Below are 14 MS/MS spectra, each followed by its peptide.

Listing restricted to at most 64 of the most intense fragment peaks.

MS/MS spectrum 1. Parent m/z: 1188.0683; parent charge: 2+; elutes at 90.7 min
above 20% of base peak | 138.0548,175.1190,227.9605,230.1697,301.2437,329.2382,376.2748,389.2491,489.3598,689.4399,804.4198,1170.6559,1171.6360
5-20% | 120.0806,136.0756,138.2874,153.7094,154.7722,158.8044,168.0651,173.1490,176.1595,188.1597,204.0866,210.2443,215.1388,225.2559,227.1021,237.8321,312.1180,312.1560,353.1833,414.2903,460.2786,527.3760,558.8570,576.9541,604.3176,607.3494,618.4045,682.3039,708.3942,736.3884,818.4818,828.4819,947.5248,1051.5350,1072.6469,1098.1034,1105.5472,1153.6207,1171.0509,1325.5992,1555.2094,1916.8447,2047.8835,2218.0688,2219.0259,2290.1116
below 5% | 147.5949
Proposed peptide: [+229.1629]-VMFESIDEFEDSNVDTLR, fairly high, 90%
Intensity explained: 37%
Peaks accounted for:
imm F: 120.0806
y1: 175.1190
tag ion: 230.1697
a1: 301.2437
b1: 329.2382
y3: 389.2491
b2: 460.2786
b3: 607.3494
a4: 708.3942
b4: 736.3884
y7: 804.4198
b7: 1051.5350

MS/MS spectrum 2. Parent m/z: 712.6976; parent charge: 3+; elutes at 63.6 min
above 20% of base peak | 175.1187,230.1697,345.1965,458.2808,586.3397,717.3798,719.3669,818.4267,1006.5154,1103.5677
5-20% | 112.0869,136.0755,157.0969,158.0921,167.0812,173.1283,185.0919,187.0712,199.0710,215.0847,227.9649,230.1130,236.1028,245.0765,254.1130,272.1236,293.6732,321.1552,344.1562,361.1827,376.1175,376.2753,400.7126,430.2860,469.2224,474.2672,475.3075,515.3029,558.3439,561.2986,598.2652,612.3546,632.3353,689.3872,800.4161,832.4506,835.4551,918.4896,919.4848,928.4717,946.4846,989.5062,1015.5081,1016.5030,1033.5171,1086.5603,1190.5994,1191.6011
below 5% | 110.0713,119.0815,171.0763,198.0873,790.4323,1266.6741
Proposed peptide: [+229.1629]-DIQMTQTPSSLSASLGDR, fairly high, 85%
Intensity explained: 50%
Peaks accounted for:
imm R-NH3: 112.0869
y1-NH3: 158.0921
y1: 175.1187
tag ion: 230.1697
internal-PSS-H2O: 254.1130
internal-PSS: 272.1236
b1: 345.1965
y8-H2O++: 400.7126
a2: 430.2860
b2: 458.2808
a3: 558.3439
b3: 586.3397
a4: 689.3872
b4: 717.3798
a5: 790.4323
b5-H2O: 800.4161
b5: 818.4267
a6: 918.4896
b6-H2O: 928.4717
b6: 946.4846
y12: 1190.5994
y12 M+1: 1191.6011

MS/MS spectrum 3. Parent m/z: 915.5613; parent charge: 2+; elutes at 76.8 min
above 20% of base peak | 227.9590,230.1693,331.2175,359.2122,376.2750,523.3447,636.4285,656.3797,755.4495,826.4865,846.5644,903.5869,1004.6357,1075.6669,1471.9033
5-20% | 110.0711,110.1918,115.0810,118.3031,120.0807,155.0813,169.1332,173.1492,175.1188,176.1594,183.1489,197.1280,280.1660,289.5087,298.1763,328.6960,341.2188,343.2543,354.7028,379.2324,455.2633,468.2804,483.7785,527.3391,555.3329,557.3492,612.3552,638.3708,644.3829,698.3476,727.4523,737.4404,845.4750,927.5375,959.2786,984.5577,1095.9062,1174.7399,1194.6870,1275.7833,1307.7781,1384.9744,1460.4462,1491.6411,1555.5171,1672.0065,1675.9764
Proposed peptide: [+229.1629]-EPVTVATGPLIFK[+229.1629], high, 99%
Intensity explained: 73%
Peaks accounted for:
imm F: 120.0807
internal-GP: 155.0813
internal-PV-CO: 169.1332
internal-PV: 197.1280
tag ion: 230.1693
internal-PVT-H2O: 280.1660
internal-PVT: 298.1763
a1: 331.2175
b1: 359.2122
y1: 376.2750
internal-PVTVA: 468.2804
y2: 523.3447
a3: 527.3391
b3: 555.3329
y3: 636.4285
b4-H2O: 638.3708
b4: 656.3797
y12-H2O++: 727.4523
b5-H2O: 737.4404
b5: 755.4495
b6: 826.4865
y5: 846.5644
y6: 903.5869
b7: 927.5375
b8: 984.5577
y7: 1004.6357
y8: 1075.6669
y9: 1174.7399
b10: 1194.6870
y10: 1275.7833
b11: 1307.7781
y12: 1471.9033

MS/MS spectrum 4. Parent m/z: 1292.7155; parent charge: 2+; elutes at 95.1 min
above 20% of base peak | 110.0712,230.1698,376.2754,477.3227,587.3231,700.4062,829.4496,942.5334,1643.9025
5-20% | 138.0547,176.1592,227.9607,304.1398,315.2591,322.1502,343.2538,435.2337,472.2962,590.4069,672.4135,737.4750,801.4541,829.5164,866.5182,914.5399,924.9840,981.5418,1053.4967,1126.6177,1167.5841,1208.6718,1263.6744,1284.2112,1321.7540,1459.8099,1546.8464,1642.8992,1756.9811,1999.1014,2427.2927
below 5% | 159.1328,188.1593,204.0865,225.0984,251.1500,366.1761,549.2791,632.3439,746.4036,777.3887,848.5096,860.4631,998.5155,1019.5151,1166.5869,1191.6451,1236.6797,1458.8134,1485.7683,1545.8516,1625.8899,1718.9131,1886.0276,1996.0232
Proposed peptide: [+229.1629]-LEDIELPSHLNLDEFLTK[+229.1629], high, 99%
Intensity explained: 80%
Peaks accounted for:
imm H: 110.0712
internal-SH: 225.0984
tag ion: 230.1698
internal-HL: 251.1500
internal-PSH-H2O: 304.1398
a1: 315.2591
internal-PSH: 322.1502
b1: 343.2538
y1: 376.2754
internal-LPSH: 435.2337
b2: 472.2962
y2: 477.3227
internal-PSHLN: 549.2791
b3: 587.3231
y3: 590.4069
b9++: 632.3439
a4: 672.4135
b4: 700.4062
y4: 737.4750
a5: 801.4541
b5: 829.4496
y5-H2O: 848.5096
y5: 866.5182
a6: 914.5399
b6: 942.5334
y6: 981.5418
b8: 1126.6177
y8-NH3: 1191.6451
y8: 1208.6718
b9: 1263.6744
p-NH3++: 1284.2112
y9: 1321.7540
y10: 1458.8134
y10 M+1: 1459.8099
y11: 1545.8516
y11 M+1: 1546.8464
y12: 1642.8992
b13: 1718.9131

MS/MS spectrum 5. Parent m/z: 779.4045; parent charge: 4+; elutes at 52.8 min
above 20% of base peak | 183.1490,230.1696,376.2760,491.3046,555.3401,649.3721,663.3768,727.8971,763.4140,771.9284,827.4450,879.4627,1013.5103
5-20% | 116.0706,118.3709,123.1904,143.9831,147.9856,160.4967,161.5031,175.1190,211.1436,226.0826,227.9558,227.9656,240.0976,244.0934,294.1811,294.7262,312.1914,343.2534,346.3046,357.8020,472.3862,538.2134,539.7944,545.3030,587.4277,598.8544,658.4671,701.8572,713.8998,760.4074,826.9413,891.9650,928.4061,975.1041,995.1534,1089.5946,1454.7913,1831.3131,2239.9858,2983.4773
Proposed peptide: [+229.1629]-K[+229.1629]APPEQSEEAQEQDPLTEGTDK[+229.1629], high, 99%
Intensity explained: 68%
Peaks accounted for:
internal-PL-CO: 183.1490
internal-PL: 211.1436
tag ion: 230.1696
internal-QD: 244.0934
internal-PLT-H2O: 294.1811
internal-PLT: 312.1914
y1: 376.2760
y2: 491.3046
y8++: 545.3030
b6++: 555.3401
b1: 587.4277
b7++: 598.8544
y4: 649.3721
b2: 658.4671
b8++: 663.3768
b9++: 727.8971
y5-H2O: 760.4074
b10++: 763.4140
b11++: 827.4450
y6: 879.4627
b12++: 891.9650
b14++: 1013.5103
y8: 1089.5946
b9: 1454.7913

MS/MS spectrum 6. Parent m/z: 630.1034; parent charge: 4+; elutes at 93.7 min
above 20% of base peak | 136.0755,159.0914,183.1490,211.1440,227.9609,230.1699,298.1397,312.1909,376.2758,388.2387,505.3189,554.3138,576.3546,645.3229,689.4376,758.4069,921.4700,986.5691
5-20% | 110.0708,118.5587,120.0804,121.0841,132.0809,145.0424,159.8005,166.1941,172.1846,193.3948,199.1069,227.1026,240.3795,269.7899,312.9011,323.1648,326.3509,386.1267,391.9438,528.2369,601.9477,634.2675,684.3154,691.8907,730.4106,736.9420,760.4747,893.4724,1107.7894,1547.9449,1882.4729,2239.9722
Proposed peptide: [+229.1629]-GTPC[+57.0215]IYWLPLTPEAIAEK[+229.1629], high, 99%
Intensity explained: 61%
From protein: Acinus, isoform A (Acn, Q9VJ12)
Peaks accounted for:
imm Y: 136.0755
imm W: 159.0914
internal-LP-CO: 183.1490
internal-TP: 199.1069
internal-LP: 211.1440
internal-PE: 227.1026
tag ion: 230.1699
internal-PEA: 298.1397
internal-PLT: 312.1909
y1: 376.2758
b2: 388.2387
y2: 505.3189
y3: 576.3546
b4: 645.3229
y4: 689.4376
a5: 730.4106
b5: 758.4069
y5: 760.4747
a6: 893.4724
b6: 921.4700
y7: 986.5691

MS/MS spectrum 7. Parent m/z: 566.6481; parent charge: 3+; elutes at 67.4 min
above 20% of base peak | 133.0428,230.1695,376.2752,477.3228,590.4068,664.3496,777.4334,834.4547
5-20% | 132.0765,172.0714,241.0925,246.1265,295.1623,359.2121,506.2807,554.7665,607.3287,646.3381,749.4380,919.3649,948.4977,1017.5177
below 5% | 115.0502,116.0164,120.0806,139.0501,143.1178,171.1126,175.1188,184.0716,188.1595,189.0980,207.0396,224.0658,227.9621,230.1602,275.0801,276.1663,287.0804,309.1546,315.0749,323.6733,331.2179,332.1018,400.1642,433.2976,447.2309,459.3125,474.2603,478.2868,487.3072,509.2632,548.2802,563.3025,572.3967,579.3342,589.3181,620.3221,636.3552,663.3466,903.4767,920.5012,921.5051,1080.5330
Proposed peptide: [+229.1629]-EFTGLGNC[+57.0215]LTK[+229.1629], high, 99%
Intensity explained: 81%
From protein: ADP,ATP carrier protein (sesB, Q26365)
Peaks accounted for:
imm F: 120.0806
imm C(cam): 133.0428
internal-GL-CO: 143.1178
internal-GL: 171.1126
internal-GN: 172.0714
y2-H2O++: 230.1602
tag ion: 230.1695
internal-NC[+57.0215]: 275.0801
a1: 331.2179
internal-GNC[+57.0215]: 332.1018
b1: 359.2121
y1: 376.2752
y2-H2O: 459.3125
y2: 477.3228
a2: 478.2868
b2: 506.2807
y3-H2O: 572.3967
a3: 579.3342
b3-H2O: 589.3181
y3: 590.4068
b3: 607.3287
a4: 636.3552
b4-H2O: 646.3381
b4: 664.3496
a5: 749.4380
b5: 777.4334
b6: 834.4547
a7: 920.5012
y6: 921.5051
b7: 948.4977

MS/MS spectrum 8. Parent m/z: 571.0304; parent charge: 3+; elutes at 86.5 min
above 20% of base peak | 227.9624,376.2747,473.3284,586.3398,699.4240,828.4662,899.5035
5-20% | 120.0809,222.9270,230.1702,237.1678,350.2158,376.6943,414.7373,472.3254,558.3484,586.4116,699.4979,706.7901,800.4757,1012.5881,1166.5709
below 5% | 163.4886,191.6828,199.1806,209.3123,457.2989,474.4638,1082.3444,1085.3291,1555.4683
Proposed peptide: [+229.1629]-NLEIEAIILPK[+229.1629], high, 99%
Intensity explained: 78%
From protein: ORF (ORF, Q8I7Q1)
Peaks accounted for:
tag ion: 230.1702
y2++: 237.1678
y1: 376.2747
b2: 457.2989
y2: 473.3284
a3: 558.3484
b3: 586.3398
y3: 586.4116
b4: 699.4240
y4: 699.4979
a5: 800.4757
b5: 828.4662
b6: 899.5035
b7: 1012.5881

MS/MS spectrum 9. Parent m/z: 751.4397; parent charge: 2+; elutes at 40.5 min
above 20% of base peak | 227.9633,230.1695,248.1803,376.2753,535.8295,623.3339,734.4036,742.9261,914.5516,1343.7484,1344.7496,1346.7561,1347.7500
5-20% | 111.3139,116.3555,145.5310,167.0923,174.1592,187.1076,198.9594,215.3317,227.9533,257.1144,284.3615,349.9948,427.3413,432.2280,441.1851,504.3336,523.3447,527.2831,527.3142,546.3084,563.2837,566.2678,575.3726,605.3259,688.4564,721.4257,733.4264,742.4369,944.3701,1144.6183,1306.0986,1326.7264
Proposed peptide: [+229.1629]-SDRPELAGAK[+229.1629], high, 99%
Intensity explained: 37%
From protein: LD07532p (wal, Q7KLW5)
Peaks accounted for:
tag ion: 230.1695
y1: 376.2753
b2: 432.2280
y3: 504.3336
y8-NH3++: 527.3142
y8++: 535.8295
y4: 575.3726
y5: 688.4564
p-H2O++: 742.4369
p-NH3++: 742.9261
y7: 914.5516

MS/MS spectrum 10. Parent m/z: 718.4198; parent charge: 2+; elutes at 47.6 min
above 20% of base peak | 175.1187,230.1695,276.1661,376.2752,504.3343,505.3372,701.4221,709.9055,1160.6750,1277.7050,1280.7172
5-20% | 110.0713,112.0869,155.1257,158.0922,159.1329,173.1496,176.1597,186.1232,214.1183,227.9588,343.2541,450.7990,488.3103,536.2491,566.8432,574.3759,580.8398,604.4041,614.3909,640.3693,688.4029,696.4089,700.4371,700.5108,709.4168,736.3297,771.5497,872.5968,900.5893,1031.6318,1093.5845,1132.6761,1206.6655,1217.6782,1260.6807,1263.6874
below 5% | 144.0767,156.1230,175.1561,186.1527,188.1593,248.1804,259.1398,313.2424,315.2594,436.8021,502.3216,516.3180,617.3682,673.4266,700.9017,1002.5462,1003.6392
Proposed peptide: [+229.1629]-LK[+229.1629]AEMETR, high, 99%
Intensity explained: 41%
From protein: Myosin heavy chain 95F (jar, Q01989)
Peaks accounted for:
imm R-NH3: 112.0869
y1-NH3: 158.0922
y1: 175.1187
tag ion: 230.1695
y2-NH3: 259.1398
y2: 276.1661
a1: 315.2594
b1: 343.2541
b4++: 450.7990
b5++: 516.3180
y4: 536.2491
b6++: 580.8398
b2: 700.5108
p-H2O++: 709.4168
p-NH3++: 709.9055
y6: 736.3297
b3: 771.5497
a4: 872.5968
b4: 900.5893
a5: 1003.6392
b5: 1031.6318
y7: 1093.5845
a6: 1132.6761
b6: 1160.6750

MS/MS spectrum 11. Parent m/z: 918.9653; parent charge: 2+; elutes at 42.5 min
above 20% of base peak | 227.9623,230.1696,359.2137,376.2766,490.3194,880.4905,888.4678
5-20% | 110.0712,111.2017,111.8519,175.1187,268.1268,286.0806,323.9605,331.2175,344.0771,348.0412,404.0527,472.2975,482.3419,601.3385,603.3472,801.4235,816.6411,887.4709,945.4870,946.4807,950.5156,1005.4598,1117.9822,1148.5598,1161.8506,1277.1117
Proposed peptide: [+229.1629]-EIETTM[+15.9949]EMHNK[+229.1629], fairly high, 85% / [+229.1629]-EIETTMEM[+15.9949]HNK[+229.1629], very low, 10%
The fragments leave the site open.
Intensity explained: 39%
Peaks accounted for for the leading candidate:
imm H: 110.0712
tag ion: 230.1696
a1: 331.2175
b1: 359.2137
y1: 376.2766
b2: 472.2975
y2: 490.3194
b3: 601.3385

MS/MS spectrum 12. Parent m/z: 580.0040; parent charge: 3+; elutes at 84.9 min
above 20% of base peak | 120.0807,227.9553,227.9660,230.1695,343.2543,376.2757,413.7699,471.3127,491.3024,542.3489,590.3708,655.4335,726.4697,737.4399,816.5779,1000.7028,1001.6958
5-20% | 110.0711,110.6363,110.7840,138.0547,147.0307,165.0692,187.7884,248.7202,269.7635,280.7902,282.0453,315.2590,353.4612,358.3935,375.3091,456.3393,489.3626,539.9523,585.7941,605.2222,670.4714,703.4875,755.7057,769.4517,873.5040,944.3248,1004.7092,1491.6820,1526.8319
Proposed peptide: [+229.1629]-LQALAM[+15.9949]QFVDK[+229.1629], high, 99%
Intensity explained: 57%
From protein: Eukaryotic translation initiation factor 3 subunit C (eIF3c, A1ZAX1)
Peaks accounted for:
imm F: 120.0807
tag ion: 230.1695
a1: 315.2590
b1: 343.2543
y1: 376.2757
b2: 471.3127
y2: 491.3024
b3: 542.3489
y3: 590.3708
b4: 655.4335
b5: 726.4697
y4: 737.4399
b6: 873.5040

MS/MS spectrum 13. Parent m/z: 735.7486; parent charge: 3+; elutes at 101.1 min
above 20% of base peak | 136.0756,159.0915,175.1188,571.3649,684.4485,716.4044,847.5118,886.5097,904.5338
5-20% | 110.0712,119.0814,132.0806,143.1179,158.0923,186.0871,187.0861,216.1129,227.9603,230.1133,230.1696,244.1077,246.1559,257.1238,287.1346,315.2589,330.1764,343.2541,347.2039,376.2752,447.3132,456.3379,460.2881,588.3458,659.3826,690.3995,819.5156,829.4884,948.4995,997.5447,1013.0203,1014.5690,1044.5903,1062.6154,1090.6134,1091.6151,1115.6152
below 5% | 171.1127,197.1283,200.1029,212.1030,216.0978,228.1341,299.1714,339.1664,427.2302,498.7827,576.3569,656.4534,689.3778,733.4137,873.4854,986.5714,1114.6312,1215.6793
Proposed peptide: [+229.1629]-LLDLYGWTQGLGAQITAR, high, 99%
Intensity explained: 87%
From protein: Protein hu-li tai shao (hts, Q02645)
Peaks accounted for:
imm Y: 136.0756
internal-GL-CO: 143.1179
y1-NH3: 158.0923
imm W: 159.0915
internal-GL: 171.1127
y1: 175.1188
internal-QG: 186.0871
internal-AQ: 200.1029
internal-TQ-H2O: 212.1030
internal-GW-CO: 216.1129
internal-GLG: 228.1341
internal-TQ: 230.1133
tag ion: 230.1696
internal-GW: 244.1077
y2: 246.1559
internal-GAQ: 257.1238
internal-TQG: 287.1346
internal-QGL: 299.1714
a1: 315.2589
y3-NH3: 330.1764
b1: 343.2541
y3: 347.2039
b2: 456.3379
y4: 460.2881
y10-H2O++: 498.7827
b3: 571.3649
y5: 588.3458
a4: 656.4534
y6: 659.3826
b4: 684.4485
y7: 716.4044
a5: 819.5156
y8: 829.4884
b5: 847.5118
y9: 886.5097
b6: 904.5338
y10-NH3: 997.5447
y10: 1014.5690
a7: 1062.6154
b7: 1090.6134
b7 M+1: 1091.6151
y11: 1115.6152

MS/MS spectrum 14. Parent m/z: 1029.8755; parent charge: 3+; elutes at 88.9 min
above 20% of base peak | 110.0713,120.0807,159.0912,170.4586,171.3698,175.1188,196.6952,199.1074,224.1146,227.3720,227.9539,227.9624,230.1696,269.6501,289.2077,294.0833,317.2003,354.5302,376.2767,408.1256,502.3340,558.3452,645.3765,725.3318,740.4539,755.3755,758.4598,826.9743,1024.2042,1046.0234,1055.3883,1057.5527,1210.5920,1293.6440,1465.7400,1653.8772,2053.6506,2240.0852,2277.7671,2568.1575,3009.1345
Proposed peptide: [+229.1629]-SLQSLYC[+57.0215]ELVGASPSNRPNPADIITR, fairly high, 90%
Intensity explained: 34%
From protein: N-terminal kinase-like protein (yata, Q9VAH7)
Peaks accounted for:
y1: 175.1188
tag ion: 230.1696
a1: 289.2077
b1: 317.2003
y4: 502.3340
b3: 558.3452
b4: 645.3765
b5-H2O: 740.4539
b5: 758.4598
p-NH3+++: 1024.2042
b8: 1210.5920
b22++: 1293.6440

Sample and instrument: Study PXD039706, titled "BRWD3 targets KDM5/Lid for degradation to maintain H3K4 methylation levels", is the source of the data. The specimen is from Drosophila melanogaster. Experimental condition: material: embryos; time: 18-24 h after egg laying; extract: anti-HA immunoprecipitation; mixed conditions: BRWD3-HA IP and Oregon-R control IP, 3 replicates each. Proteins were digested with trypsin. MS/MS on Orbitrap Fusion, fragmentation by HCD.